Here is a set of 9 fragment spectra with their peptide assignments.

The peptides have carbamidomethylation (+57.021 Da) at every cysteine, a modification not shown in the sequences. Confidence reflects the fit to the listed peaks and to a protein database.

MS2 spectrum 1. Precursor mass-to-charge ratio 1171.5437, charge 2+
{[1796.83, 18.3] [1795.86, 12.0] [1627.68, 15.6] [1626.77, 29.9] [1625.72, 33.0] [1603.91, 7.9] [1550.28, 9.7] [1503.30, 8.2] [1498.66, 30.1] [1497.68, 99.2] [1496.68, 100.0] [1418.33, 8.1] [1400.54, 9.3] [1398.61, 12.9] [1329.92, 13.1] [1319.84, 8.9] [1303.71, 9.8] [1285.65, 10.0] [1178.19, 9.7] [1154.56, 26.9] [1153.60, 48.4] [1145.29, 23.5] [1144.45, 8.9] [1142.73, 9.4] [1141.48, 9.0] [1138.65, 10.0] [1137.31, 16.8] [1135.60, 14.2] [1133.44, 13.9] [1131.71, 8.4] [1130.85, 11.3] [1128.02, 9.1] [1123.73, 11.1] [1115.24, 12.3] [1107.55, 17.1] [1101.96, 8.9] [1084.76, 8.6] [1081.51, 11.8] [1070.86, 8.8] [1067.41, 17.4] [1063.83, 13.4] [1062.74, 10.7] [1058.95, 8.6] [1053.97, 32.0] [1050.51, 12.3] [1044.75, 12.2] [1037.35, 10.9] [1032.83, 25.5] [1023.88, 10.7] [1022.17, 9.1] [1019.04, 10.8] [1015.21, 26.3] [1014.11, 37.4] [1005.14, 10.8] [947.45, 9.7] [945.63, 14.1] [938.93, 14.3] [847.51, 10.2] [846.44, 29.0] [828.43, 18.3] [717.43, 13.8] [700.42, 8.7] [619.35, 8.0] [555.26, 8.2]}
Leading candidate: AVQFTGIEPDLPEYDFEDTR
P(correct): 90%
Explained peaks:
700.42	b7-NH3
717.43	b7
828.43	b8-H2O
846.44	b8
847.51	b8 M+1
1153.60	b11-H2O
1496.68	y12
1497.68	y12 M+1
1625.72	y13
1626.77	y13 M+1
1795.86	y15

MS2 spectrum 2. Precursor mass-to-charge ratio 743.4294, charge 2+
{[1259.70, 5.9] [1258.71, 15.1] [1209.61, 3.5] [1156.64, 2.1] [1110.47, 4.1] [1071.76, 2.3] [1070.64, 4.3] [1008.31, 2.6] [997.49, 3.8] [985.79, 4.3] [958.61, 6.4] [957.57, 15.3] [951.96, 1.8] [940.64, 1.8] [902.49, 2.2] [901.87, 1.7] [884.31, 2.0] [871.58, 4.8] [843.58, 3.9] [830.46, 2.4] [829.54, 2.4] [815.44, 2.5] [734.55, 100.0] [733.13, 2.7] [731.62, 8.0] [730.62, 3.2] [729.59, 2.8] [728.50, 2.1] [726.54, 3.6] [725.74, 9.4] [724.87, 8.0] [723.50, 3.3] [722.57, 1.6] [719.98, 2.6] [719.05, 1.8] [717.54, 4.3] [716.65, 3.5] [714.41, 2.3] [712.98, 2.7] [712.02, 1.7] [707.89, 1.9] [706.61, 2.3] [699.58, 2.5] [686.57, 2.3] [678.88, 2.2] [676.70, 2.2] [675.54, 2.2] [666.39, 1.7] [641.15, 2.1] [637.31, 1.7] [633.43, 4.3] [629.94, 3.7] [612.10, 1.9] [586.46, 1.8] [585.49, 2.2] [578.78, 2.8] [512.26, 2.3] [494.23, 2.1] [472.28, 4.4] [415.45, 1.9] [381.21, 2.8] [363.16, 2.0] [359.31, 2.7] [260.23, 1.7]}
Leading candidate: QVSTLNEEIIVLK
P(correct): 99%
Explained peaks:
260.23	y2
359.31	y3
472.28	y4
512.26	b5-NH3
585.49	y5
629.94	y11++
714.41	y6
734.55	prec-H2O++
843.58	y7
957.57	y8
958.61	y8 M+1
997.49	b9-NH3
1070.64	y9
1071.76	y9 M+1
1209.61	b11-NH3
1258.71	y11
1259.70	y11 M+1

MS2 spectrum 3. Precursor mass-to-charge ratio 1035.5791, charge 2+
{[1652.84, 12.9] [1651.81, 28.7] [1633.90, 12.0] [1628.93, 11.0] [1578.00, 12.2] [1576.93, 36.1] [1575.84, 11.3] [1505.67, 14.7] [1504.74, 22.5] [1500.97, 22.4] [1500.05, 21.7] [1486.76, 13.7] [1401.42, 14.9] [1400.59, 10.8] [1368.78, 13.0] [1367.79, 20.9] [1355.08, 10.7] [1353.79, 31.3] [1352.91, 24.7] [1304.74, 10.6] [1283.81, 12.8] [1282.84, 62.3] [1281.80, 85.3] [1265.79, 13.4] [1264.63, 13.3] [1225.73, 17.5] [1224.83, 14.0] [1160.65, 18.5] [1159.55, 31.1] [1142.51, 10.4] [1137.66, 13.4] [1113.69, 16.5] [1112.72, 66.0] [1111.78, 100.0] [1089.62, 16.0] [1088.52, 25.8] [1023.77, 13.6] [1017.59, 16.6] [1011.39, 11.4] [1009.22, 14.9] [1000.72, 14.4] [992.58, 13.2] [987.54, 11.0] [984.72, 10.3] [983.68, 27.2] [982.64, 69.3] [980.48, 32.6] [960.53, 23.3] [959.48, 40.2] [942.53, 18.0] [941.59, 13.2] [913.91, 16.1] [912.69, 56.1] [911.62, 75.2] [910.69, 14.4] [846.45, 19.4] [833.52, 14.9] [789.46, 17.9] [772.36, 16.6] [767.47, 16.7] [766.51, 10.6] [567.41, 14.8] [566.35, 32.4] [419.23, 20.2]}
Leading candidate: LNDVEFAGIEAPVTQIILK
P(correct): 90%
Explained peaks:
772.36	b7-NH3
789.46	b7
846.45	b8
911.62	y8
912.69	y8 M+1
941.59	b9-H2O
942.53	b9-NH3
959.48	b9
960.53	b9 M+1
982.64	y9
983.68	y9 M+1
1088.52	b10
1089.62	b10 M+1
1111.78	y10
1112.72	y10 M+1
1142.51	b11-NH3
1159.55	b11
1160.65	b11 M+1
1224.83	y11
1281.80	y12
1282.84	y12 M+1
1352.91	y13
1500.05	y14
1500.97	y14 M+1
1628.93	y15

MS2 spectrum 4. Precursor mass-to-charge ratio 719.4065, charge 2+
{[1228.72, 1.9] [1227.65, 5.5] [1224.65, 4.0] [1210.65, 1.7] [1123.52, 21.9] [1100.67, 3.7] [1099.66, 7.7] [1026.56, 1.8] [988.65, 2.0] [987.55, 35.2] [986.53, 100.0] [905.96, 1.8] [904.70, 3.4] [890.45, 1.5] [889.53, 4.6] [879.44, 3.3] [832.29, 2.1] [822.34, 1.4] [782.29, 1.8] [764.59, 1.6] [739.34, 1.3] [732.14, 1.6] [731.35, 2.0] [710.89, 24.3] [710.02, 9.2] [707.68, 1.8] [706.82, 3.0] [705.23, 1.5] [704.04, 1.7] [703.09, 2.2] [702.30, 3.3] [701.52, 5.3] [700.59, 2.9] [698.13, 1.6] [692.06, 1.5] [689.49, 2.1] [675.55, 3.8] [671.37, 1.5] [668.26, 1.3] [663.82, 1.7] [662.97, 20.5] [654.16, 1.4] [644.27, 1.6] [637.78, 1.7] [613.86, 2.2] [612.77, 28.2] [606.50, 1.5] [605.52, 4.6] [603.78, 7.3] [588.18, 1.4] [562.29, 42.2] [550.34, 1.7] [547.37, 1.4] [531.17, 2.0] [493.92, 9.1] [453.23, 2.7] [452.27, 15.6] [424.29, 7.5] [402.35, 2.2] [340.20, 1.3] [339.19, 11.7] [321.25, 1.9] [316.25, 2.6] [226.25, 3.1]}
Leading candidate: LPQLPGTSIEGVAR
P(correct): 99%
Explained peaks:
339.19	b3
402.35	y4
424.29	a4
452.27	b4
453.23	b4 M+1
493.92	y10++
662.97	y13++
689.49	b7-H2O
879.44	a9
986.53	y10
987.55	y10 M+1
1099.66	y11
1100.67	y11 M+1
1227.65	y12
1228.72	y12 M+1

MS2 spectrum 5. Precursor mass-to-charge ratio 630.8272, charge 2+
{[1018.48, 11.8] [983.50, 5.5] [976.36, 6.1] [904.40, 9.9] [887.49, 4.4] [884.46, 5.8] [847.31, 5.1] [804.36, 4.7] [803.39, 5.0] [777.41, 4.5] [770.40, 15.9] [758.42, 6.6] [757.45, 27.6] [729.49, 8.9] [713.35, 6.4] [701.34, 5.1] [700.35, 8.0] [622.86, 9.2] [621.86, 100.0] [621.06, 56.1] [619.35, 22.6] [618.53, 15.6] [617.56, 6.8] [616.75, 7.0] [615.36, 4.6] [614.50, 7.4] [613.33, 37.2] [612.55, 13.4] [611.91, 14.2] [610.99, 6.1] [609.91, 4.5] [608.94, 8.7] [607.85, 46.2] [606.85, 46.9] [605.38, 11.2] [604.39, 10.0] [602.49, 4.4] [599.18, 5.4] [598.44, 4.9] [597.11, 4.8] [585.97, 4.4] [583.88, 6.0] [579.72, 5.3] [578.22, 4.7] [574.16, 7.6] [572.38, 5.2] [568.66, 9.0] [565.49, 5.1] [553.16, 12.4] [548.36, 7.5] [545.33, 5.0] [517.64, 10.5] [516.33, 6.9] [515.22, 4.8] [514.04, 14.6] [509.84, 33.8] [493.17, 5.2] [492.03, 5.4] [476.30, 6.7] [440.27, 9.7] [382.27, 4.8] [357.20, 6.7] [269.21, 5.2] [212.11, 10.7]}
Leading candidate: LENFGFIQHR
P(correct): 99%
Explained peaks:
357.20	b3
440.27	y3
476.30	a4
509.84	y8++
553.16	y4
621.86	prec-H2O++
700.35	y5
757.45	y6
758.42	y6 M+1
803.39	b7-H2O
887.49	y7-NH3
904.40	y7
1018.48	y8

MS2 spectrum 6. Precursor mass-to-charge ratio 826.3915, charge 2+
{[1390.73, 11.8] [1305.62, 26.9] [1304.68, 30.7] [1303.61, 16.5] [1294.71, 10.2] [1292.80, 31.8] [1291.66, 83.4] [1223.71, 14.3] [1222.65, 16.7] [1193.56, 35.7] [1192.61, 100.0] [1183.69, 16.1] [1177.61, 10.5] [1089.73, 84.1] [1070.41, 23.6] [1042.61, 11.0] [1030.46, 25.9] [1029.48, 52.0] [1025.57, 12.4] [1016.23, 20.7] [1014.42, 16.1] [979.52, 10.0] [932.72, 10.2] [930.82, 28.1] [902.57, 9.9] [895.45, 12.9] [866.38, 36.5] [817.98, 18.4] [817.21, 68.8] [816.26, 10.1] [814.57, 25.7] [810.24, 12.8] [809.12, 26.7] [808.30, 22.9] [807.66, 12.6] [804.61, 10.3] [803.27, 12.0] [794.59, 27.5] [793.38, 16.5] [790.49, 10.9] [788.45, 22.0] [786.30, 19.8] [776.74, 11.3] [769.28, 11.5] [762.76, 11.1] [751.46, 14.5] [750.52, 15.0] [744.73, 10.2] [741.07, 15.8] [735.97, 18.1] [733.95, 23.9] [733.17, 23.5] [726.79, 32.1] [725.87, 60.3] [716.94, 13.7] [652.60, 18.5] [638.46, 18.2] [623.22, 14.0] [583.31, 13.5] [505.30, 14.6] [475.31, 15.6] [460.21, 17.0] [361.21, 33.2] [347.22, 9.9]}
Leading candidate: M[+15.9949]NVVYYDLYQATR
P(correct): 99%
Explained peaks:
347.22	y3
361.21	b3
460.21	b4
475.31	y4
623.22	b5
638.46	y5
751.46	y6
769.28	b6-NH3
786.30	b6
817.21	prec-H2O++
866.38	y7
1014.42	b8
1029.48	y8
1030.46	y8 M+1
1177.61	b9
1192.61	y9
1193.56	y9 M+1
1291.66	y10
1292.80	y10 M+1
1390.73	y11

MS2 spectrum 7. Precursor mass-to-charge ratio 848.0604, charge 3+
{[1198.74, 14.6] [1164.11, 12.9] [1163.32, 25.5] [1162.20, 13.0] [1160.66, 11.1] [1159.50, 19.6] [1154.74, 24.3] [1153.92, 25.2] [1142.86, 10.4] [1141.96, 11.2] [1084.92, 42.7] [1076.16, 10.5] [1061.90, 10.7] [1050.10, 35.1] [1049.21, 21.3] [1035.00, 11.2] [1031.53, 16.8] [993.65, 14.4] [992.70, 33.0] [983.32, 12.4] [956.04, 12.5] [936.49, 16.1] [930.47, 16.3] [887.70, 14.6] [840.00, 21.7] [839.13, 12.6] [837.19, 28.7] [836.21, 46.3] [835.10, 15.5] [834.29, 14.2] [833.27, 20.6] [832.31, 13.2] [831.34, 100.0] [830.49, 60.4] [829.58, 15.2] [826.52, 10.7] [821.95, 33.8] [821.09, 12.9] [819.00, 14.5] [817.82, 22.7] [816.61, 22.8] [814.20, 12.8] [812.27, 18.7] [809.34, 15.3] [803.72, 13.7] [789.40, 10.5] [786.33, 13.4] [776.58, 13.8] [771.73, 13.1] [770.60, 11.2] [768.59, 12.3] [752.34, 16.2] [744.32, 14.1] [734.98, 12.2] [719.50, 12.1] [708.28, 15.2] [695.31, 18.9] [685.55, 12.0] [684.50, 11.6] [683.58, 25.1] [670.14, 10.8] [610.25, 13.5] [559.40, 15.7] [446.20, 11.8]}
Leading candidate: AM[+15.9949]PSTDESSTSSSVQTEELLADLK
P(correct): 90%
Explained peaks:
446.20	y4
559.40	y5
930.47	y8
992.70	b19++
1031.53	y9
1049.21	b20++
1084.92	b21++
1141.96	b22++
1159.50	y10
1160.66	y10 M+1
1198.74	b23++

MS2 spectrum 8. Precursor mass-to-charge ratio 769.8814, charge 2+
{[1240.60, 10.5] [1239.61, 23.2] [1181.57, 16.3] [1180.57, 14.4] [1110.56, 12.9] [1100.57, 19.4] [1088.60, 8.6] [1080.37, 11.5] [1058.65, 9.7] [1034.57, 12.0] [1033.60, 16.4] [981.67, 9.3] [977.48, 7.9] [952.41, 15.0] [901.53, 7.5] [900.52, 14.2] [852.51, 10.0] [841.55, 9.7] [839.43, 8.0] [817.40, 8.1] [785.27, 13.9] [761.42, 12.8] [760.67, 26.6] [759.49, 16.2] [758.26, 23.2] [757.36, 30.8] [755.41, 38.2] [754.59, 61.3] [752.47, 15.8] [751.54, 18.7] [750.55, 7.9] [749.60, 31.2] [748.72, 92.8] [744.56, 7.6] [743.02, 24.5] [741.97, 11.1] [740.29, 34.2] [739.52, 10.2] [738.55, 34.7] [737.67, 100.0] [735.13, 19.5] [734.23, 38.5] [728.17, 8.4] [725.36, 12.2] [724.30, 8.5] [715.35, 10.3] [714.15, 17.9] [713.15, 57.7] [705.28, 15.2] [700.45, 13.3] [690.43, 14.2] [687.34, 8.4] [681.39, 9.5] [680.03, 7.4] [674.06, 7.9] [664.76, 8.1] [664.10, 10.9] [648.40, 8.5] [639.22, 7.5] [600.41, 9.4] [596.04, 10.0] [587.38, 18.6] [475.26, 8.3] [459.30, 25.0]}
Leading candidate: FADFSAEALQGNIR
P(correct): 90%
Explained peaks:
459.30	y4
587.38	y5
639.22	b6
700.45	y6
839.43	b8
900.52	y8
901.53	y8 M+1
952.41	b9
1058.65	y10
1080.37	b10

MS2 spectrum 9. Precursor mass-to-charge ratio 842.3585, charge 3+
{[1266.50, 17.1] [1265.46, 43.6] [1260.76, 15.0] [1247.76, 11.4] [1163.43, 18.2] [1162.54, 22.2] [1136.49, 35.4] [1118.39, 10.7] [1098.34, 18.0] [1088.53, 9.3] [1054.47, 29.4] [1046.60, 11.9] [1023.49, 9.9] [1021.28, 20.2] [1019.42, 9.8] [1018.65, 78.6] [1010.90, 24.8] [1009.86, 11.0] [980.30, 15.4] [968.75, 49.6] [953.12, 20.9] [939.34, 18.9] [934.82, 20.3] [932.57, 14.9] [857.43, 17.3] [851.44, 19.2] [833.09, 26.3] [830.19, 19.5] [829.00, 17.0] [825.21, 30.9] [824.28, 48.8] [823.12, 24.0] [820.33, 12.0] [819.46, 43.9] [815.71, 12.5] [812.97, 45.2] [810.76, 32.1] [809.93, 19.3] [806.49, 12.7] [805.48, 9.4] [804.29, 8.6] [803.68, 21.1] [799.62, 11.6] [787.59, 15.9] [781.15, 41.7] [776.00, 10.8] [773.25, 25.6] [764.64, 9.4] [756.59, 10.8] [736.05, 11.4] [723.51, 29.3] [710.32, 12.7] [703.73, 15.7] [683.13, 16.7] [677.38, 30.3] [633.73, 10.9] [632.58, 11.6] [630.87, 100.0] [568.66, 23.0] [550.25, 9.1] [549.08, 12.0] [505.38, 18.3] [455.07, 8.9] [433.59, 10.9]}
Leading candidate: DSESAMETEREPPTNSSGDADTAK
P(correct): 99%
Explained peaks:
505.38	y5
630.87	y13++
677.38	y7
773.25	y15++
781.15	b14++
804.29	y23+++
829.00	b15-H2O++ or y16-H2O++
851.44	y9
953.12	y18++
980.30	b9
1010.90	b19++
1018.65	y19++
1046.60	b20++
1118.39	b10-H2O
1136.49	b10
1260.76	y13
1265.46	b11
1266.50	b11 M+1

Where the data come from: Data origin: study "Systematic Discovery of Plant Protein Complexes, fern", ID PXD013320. The sample is from Ceratopteris richardii. Proteolysis was carried out with trypsin. Data were collected on Orbitrap Fusion. MS2 resolution: low (0.5 m/z tolerance).